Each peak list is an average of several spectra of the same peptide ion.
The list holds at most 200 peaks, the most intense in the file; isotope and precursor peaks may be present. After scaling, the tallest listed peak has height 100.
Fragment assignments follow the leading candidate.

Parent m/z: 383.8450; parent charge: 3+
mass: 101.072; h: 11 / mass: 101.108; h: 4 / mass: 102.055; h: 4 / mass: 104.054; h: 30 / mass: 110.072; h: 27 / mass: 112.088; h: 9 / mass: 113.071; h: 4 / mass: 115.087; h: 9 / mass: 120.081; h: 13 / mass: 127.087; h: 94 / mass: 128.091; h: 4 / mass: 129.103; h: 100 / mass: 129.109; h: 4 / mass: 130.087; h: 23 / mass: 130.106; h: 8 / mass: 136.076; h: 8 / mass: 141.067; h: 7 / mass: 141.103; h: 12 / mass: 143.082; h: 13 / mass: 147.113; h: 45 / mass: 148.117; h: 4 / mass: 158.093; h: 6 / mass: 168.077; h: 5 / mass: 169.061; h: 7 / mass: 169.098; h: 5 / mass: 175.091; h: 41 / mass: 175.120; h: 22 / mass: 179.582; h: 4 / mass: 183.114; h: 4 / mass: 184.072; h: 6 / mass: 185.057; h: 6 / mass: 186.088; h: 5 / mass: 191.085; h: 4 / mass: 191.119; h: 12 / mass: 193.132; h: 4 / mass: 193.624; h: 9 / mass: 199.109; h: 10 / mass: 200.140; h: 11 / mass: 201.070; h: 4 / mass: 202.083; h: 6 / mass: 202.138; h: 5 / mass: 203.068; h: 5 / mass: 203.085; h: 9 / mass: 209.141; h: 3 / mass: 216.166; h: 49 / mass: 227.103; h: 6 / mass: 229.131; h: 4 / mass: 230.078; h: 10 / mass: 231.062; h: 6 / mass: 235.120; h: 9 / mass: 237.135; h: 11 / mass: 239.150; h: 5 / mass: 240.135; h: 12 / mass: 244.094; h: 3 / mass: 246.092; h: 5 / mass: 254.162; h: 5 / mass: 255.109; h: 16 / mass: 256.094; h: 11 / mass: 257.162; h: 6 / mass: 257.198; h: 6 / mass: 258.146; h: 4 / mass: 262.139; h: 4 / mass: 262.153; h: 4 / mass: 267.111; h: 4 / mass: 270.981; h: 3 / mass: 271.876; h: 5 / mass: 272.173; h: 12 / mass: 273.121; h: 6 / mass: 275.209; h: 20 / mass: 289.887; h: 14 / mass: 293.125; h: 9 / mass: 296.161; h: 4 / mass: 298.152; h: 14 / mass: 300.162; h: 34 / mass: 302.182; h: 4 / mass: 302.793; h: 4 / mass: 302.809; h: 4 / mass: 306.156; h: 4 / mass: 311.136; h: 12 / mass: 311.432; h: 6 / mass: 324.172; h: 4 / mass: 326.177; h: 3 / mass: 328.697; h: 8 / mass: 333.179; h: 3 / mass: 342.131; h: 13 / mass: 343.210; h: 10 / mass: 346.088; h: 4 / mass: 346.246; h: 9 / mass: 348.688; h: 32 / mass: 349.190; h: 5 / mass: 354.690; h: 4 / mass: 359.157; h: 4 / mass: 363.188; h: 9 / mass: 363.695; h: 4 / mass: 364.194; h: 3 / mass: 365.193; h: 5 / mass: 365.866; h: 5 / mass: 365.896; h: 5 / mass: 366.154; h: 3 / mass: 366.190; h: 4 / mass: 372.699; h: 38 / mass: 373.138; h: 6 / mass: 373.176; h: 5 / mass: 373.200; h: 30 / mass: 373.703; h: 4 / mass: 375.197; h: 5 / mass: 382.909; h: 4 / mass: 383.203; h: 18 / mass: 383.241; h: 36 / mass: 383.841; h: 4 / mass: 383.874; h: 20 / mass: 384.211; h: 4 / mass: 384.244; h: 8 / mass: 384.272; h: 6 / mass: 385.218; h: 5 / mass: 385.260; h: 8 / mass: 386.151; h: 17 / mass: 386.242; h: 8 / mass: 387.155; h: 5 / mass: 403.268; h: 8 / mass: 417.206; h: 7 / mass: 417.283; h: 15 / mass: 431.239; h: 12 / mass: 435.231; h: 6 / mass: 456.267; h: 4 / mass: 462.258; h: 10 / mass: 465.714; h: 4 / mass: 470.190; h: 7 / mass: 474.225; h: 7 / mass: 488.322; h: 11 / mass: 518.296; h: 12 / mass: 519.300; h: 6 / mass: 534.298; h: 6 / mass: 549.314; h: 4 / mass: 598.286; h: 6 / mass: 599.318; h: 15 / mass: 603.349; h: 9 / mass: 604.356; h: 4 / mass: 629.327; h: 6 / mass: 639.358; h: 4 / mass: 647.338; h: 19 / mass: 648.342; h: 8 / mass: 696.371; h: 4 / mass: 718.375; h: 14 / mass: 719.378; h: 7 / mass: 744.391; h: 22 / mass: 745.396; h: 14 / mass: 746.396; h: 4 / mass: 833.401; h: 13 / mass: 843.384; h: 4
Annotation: 101.108 is immonium K | 104.054 is immonium M | 129.103 is y1-18 | 130.087 is y1-17 | 130.106 is y1-18 iso1 | 147.113 is y1 | 148.117 is y1 iso1 | 175.091 is a2 | 203.085 is b2 | 257.198 is y2-18 | 275.209 is y2 | 346.246 is y3 | 383.841 is parent(3+) | 417.206 is y8(2+) | 417.283 is y4 | 465.714 is y9-17(2+) | 474.225 is y9(2+) | 488.322 is y5 | 603.349 is y6 | 604.356 is y6 iso1 | 718.375 is y7 | 719.378 is y7 iso1 | 833.401 is y8
Suggested sequence: AMNDDDAAAKK
Chance of being right: 99%
Mods: none; Calculated mass: 1148.5132 Da; Protein match: Sec-independent protein translocase protein TatE (tatE, P0A843); Organism: Escherichia coli; Residues whose order the peaks leave open: A1-M2

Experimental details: In terms of species, the sample is from Escherichia coli. The fragmentation method was HCD.